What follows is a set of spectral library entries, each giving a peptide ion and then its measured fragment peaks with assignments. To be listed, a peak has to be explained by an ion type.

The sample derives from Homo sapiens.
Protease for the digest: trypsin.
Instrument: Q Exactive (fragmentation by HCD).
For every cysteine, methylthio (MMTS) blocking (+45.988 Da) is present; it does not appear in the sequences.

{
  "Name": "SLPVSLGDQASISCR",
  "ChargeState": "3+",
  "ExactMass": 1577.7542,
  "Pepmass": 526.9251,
  "mz": [173.128, 611.264, 411.147, 169.133, 524.230, 682.301, 1182.521, 201.123, 197.128, 569.294, 284.159, 810.362, 982.409, 175.118, 793.333, 397.243, 266.149, 379.235, 324.116, 394.121, 173.055, 307.088, 925.379, 373.172, 301.112, 369.250, 396.677, 159.076],
  "intensity": [100, 96, 56, 37, 34, 32, 30, 24, 24, 22, 19, 17, 16, 12, 10, 9, 9, 9, 8, 8, 8, 4, 4, 3, 3, 3, 3, 2],
  "label": ["a2", "y5", "y3", "internal PV-CO", "y4", "y6", "y11", "b2", "internal PV", "internal PVSLGD", "internal PVS", "y7", "y9", "y1", "y7-NH3", "b4", "internal PVS-H2O", "b4-H2O", "y2", "y3-NH3", "internal GD", "y2-NH3", "y8", "internal SLGD", "internal GDQ", "a4", "y7-H2O(2+)", "internal AS"]
}
Confidence in the match: 99%

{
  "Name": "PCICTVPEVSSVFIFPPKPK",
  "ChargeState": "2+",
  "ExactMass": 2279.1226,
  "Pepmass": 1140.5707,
  "mz": [1571.882, 566.365, 247.056, 360.139, 592.173, 691.241, 323.207, 610.185, 713.432, 219.061, 681.261, 509.137, 1670.948, 973.590, 332.146, 244.165, 1920.990, 481.142, 709.255, 1771.992, 1474.829, 413.202, 326.169, 226.155, 1345.797, 263.088, 227.101],
  "intensity": [100, 53, 29, 28, 26, 17, 14, 13, 12, 9, 7, 7, 6, 5, 5, 3, 3, 3, 3, 2, 2, 2, 2, 2, 2, 2, 2],
  "label": ["y14", "y5", "b2", "b3", "b5-H2O", "b6-H2O", "internal PPK", "b5", "y6", "a2", "a6", "b4", "y15", "y8", "a3", "y2", "y17", "a4", "b6", "y16", "y13", "internal PEVS", "internal VPE", "y2-H2O", "y12", "internal CI", "internal PE"]
}
Confidence in the match: 99%